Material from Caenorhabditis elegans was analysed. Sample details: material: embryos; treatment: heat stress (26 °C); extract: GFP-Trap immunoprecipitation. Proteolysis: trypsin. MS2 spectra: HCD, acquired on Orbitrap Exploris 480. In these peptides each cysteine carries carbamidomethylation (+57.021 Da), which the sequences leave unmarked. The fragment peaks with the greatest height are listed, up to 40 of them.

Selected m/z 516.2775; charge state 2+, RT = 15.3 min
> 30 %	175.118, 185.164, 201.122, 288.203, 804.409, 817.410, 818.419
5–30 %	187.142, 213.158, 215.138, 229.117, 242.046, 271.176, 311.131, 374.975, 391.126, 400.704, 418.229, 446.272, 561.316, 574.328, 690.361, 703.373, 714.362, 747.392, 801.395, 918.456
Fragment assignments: 175.118 y1, 187.142 a2, 201.122 internal SL, 215.138 b2, 271.176 y2-NH3, 288.203 y2, 400.704 y7-NH3++, 446.272 y4, 574.328 y5, 703.373 y6, 817.410 y7, 918.456 y8
Best match: LTNEQASLR
Assignment confidence: 99%
Modified residues: none
Chemical formula: C42H74N14O16
Error: -0.3 ppm
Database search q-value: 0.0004
Protein's organism: Caenorhabditis elegans
Precursor neutral mass: 1030.540 Da